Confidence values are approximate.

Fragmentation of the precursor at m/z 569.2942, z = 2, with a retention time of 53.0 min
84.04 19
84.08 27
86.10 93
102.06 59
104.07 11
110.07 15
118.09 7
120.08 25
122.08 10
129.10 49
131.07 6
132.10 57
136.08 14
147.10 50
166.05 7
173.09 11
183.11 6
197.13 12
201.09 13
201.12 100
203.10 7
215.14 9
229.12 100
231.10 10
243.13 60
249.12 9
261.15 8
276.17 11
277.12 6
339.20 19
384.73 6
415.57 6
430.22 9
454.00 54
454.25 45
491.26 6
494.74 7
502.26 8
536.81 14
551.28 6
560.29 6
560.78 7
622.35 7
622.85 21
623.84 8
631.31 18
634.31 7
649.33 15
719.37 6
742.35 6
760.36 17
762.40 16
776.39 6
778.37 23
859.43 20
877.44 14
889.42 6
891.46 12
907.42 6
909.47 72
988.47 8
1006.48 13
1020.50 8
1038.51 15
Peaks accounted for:
* 84.04 = imm E-H2O
* 84.08 = imm K-NH3
* 86.10 = imm L/I
* 102.06 = imm E
* 120.08 = imm F
* 132.10 = y1
* 201.12 = a2
* 203.10 = int(TE-CO)
* 229.12 = b2
* 231.10 = int(TE)
* 243.13 = y2-H2O
* 249.12 = int(EF-CO)
* 261.15 = y2
* 276.17 = int(FK)
* 277.12 = int(EF)
* 430.22 = b9-H2O^2
* 494.74 = b10-H2O^2
* 560.29 = p-H2O^2
* 560.78 = p-NH3^2
* 631.31 = b6-NH3
* 634.31 = y7
* 719.37 = b7
* 762.40 = y8
* 776.39 = b8
* 859.43 = b9-H2O
* 877.44 = b9
* 891.46 = y9-H2O
* 909.47 = y9
* 988.47 = b10-H2O
* 1006.48 = b10
* 1020.50 = y10-H2O
* 1038.51 = y10
ID: VEFKSGAGTEL
Match confidence: firm, 99%
Theoretical neutral mass: 1136.5714 Da
Cleavages seen: 8 of 10
Observed mass: 1136.574 Da
Order not shown by the fragments: S5-A7

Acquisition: Sample species: Homo sapiens. Recorded for this sample: strain: HMy2.C1R transfected with HLA-B*40:02; material: B lymphoblastoid cells; extract: HLA class I-bound peptides (W6/32 immunoaffinity, acid elution). The peptides were measured without protease digestion. Mass spectrometer: Q Exactive. Fragmentation method: HCD.